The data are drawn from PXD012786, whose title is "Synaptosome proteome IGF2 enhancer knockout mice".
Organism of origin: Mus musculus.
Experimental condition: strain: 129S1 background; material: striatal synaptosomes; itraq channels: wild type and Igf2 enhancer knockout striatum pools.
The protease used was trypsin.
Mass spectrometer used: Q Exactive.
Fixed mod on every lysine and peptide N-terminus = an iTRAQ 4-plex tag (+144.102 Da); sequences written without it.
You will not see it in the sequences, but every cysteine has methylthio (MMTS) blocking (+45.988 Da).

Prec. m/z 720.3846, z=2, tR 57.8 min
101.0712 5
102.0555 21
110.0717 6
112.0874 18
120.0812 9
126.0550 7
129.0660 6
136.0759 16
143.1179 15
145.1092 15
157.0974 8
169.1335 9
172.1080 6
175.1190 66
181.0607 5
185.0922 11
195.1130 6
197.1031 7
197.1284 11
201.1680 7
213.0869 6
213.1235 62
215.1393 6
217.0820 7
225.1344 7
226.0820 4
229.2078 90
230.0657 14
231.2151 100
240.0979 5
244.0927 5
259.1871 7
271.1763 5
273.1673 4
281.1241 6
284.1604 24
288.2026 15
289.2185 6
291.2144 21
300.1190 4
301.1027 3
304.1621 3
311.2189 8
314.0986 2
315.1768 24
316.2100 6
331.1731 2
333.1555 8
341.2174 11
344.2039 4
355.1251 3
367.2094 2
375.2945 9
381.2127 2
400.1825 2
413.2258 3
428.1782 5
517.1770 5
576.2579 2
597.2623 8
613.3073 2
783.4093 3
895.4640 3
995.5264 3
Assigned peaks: no ion series assigned
Possible peptides: none found
Measured neutral mass: 1438.755 Da